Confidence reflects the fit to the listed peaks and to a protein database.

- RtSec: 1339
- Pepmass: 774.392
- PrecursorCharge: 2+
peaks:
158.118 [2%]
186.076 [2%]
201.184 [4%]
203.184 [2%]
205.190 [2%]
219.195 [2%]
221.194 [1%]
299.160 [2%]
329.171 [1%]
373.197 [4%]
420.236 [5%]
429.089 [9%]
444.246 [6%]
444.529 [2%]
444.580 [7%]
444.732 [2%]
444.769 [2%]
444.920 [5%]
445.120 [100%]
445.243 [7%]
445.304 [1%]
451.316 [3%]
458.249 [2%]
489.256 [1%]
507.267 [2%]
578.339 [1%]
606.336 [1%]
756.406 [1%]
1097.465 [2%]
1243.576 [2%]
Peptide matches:
1. [+304.2054]-DSVSC[+57.0215]EDK[+304.2054]	90%
Elemental formula: C49[13C]14H106N16[15N]2O24S; Cleavages seen: 4 of 7; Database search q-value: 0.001; From protein: Dystonin (Dst, A0A8I5ZQD4); Protein positions: 574-581
Identified fragments:
m/z 420.236: b1
m/z 451.316: y1
m/z 489.256: b2-H2O
m/z 507.267: b2
m/z 578.339: a3
m/z 606.336: b3
m/z 1097.465: b7

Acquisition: The sample was taken from Rattus rattus. For digestion, trypsin was used. Fragmentation by HCD; spectra measured on LTQ Orbitrap Velos.